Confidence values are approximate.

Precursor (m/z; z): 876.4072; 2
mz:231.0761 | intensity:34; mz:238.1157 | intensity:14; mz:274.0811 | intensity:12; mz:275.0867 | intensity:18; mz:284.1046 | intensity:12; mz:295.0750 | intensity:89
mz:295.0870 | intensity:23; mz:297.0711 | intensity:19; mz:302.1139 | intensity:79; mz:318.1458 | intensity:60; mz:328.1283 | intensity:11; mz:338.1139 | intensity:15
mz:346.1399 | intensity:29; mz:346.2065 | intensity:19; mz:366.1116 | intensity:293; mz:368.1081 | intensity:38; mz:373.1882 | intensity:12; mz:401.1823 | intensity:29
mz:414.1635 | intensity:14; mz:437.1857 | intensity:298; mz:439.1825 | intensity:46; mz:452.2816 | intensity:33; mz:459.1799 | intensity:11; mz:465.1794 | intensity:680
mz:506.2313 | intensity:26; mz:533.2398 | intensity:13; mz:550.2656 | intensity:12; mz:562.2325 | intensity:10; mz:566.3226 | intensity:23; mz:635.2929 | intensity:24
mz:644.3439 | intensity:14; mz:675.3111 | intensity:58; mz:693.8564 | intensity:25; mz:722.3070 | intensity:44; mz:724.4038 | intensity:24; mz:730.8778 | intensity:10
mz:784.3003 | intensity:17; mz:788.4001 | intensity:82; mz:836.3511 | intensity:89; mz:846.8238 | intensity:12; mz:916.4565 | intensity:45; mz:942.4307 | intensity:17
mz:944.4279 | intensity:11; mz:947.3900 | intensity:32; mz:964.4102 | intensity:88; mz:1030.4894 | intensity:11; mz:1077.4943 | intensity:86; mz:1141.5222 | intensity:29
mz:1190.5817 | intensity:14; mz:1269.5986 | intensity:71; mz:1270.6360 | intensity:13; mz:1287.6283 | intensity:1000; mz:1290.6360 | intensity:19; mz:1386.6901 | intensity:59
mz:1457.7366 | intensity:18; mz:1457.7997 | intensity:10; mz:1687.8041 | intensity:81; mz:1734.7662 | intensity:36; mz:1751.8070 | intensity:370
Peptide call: M(ox)M(ox)AVPLLQNSEC(cam)AQK (firm, 99%)
Formula: C71H122N20O25S3
Share of listed intensity explained: 87%
Cleavages seen: 10 of 14
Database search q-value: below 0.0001
Source protein: Coagulation factor VIIi (f7i, A0A8D0AW39)
Order not fixed by the main ion series: S10-E11, A13-K15
Fragment matches:
231.0761,b2-64
295.0750,b2
302.1139,b3-64
318.1458,M(ox)AV internal
338.1139,a3
346.2065,y3
366.1116,b3
401.1823,b4-64
437.1857,a4
452.2816,PLLQ internal
459.1799,QNSE internal
465.1794,b4
506.2313,y4
562.2325,b5
566.3226,PLLQN internal
675.3111,b6
693.8564,y12^2
722.3070,y6
724.4038,b7-64
788.4001,b7
836.3511,y7
916.4565,b8
947.3900,y8-17
964.4102,y8
1030.4894,b9
1077.4943,y9
1190.5817,y10
1269.5986,y11-18
1287.6283,y11
1386.6901,y12
1457.7366,y13
1751.8070,precursor

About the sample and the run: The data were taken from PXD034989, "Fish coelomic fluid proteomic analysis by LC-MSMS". Enzymatic digestion was performed using trypsin. Mass spectrometer: timsTOF Pro.